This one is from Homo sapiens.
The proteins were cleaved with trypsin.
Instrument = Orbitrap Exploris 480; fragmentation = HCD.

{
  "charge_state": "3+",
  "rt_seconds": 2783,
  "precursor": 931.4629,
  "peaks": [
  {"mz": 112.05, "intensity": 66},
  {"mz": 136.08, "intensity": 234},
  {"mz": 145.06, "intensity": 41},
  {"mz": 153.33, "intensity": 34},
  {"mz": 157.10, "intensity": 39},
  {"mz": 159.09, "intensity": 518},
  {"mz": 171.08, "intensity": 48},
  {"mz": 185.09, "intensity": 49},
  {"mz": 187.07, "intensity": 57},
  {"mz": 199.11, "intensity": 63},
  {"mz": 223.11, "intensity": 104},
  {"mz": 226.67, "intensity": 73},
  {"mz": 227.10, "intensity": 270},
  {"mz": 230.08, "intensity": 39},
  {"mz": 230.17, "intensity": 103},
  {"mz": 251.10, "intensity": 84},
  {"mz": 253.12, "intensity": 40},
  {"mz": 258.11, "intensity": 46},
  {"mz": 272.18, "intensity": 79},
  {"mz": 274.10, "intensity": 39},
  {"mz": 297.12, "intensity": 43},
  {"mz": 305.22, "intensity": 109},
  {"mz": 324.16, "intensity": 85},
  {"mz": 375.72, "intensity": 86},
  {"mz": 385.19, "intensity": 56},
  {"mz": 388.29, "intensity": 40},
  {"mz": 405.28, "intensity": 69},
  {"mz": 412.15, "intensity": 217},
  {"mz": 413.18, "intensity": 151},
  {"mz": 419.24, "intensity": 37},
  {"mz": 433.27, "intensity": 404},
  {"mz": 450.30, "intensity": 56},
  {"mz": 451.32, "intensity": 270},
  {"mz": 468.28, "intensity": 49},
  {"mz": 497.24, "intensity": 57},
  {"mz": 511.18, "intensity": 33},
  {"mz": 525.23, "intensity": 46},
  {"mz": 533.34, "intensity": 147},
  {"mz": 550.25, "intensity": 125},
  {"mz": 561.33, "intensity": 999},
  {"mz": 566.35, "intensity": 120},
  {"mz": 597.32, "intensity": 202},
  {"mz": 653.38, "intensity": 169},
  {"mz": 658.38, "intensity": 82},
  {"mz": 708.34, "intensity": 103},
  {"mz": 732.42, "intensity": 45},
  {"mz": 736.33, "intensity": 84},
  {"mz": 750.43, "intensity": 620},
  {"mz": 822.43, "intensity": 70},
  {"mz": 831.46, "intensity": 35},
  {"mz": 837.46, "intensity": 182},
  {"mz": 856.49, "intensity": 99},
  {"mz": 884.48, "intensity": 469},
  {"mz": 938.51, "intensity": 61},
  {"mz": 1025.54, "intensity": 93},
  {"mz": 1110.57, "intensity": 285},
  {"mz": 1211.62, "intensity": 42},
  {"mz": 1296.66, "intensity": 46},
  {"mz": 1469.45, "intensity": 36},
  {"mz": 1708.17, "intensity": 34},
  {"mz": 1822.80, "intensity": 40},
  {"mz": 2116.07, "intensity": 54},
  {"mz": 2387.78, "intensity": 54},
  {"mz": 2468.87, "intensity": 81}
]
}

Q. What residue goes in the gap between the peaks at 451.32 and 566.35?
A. The interval measures 115.03 and matches aspartate (D), residue mass 115.03.

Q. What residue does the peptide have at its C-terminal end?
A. The residue is lysine (K).

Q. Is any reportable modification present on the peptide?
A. Yes: a TMTpro tag on the N-terminus and a TMTpro tag on K20.

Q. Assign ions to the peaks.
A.
- 451.32: y1
- 566.35: y2
- 653.38: y3
- 750.43: y4
- 375.72: y4(2+)
- 837.46: y5
- 419.24: y5(2+)
- 938.51: y6
- 1025.54: y7
- 1211.62: y9
- 433.27: b1
- 561.33: b2
- 658.38: b3
- 884.48: b5
- 1110.57: b7
- 1296.66: b8
- 732.42: y4-H2O
- 405.28: a1
- 533.34: a2
- 856.49: a5
- 157.10: internal SP-CO
- 185.09: internal SP
- 187.07: internal GE
- 199.11: internal PE-CO
- 227.10: internal PE
- 230.08: internal GDG
- 274.10: internal GES
- 324.16: internal PPE
- 413.18: internal PEW
- 550.25: internal PPEPE
- 736.33: internal PPEPEW
- 159.09: imm W
- 305.22: tag ion

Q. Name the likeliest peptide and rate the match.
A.
* (tmtpro)-QQPPEPEWIGDGESTSPSDK(tmtpro) (high)

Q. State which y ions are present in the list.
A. y1, y2, y3, y4, y5, y6, y7 and y9.